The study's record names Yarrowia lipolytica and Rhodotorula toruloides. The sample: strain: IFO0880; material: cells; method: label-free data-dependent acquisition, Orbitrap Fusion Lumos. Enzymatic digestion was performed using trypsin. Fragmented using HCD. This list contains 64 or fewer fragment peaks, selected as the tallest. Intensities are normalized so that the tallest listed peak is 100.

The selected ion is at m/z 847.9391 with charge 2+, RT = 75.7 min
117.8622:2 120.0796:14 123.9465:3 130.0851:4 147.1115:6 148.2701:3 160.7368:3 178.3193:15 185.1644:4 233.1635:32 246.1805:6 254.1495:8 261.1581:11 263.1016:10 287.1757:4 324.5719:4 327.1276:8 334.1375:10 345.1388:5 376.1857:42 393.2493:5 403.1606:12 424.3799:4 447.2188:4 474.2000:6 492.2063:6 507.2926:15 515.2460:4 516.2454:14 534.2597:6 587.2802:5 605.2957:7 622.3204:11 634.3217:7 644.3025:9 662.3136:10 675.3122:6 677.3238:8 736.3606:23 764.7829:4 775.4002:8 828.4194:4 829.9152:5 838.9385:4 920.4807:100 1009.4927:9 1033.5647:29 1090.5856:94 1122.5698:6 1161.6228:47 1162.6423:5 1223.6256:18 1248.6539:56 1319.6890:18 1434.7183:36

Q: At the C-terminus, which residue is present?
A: K, lysine.

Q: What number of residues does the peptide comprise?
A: A total of 16 residues.

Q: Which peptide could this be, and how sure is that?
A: IFDASAGIALNDNFVK
Estimated probability: 0.99

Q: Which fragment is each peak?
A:
120.0796 imm F
130.0851 y1-NH3
147.1115 y1
233.1635 a2
246.1805 y2
261.1581 b2
263.1016 FD internal
334.1375 FDA internal
345.1388 DASA internal
376.1857 b3
393.2493 y3
447.2188 b4
507.2926 y4
516.2454 b5-H2O
534.2597 b5
587.2802 b6-H2O
605.2957 b6
622.3204 y5
634.3217 a7
644.3025 b7-H2O
662.3136 b7
736.3606 y6
775.4002 b8
828.4194 b9-H2O
838.9385 p-H2O²⁺
920.4807 y8
1033.5647 y9
1090.5856 y10
1161.6228 y11
1248.6539 y12
1319.6890 y13
1434.7183 y14